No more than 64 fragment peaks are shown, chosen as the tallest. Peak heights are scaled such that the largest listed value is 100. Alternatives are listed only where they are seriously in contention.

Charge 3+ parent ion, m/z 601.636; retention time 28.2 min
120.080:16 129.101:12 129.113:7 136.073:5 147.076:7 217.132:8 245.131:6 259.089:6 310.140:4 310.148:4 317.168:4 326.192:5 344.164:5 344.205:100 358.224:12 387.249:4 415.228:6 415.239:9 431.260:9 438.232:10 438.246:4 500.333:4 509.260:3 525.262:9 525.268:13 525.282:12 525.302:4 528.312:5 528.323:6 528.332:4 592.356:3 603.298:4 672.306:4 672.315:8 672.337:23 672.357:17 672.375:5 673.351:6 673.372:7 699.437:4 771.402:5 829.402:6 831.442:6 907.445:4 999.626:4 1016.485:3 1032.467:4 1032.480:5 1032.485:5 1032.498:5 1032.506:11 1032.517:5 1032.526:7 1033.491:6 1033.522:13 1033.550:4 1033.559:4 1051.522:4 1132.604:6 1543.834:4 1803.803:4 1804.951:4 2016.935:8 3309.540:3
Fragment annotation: {"y1 +Q": 147.08, "y2 +Y": 310.14, "y3 +K": 438.23, "y4 +S": 525.27, "y5 +F": 672.34, "y6 +V": 771.40, "b4": 415.24, "b5 +I": 528.32, "b10": 1032.50, "imm F": 120.08, "imm Y": 136.07, "y5 M+1": 673.35}
Proposed peptides:
* IPFGITSNSDVFSKYQ [99%]
PTMs: none; Formula: C83H123N19O26; Cleavages seen: 8 of 15; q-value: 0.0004; Species: Homo sapiens; Order not fixed by the main ion series: I1-G4, T6-D10

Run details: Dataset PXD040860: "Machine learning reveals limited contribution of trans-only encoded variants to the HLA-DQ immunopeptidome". Sample source (organism): Homo sapiens. No digest: the peptides were measured without adding a protease. The instrument in this experiment was TripleTOF 5600.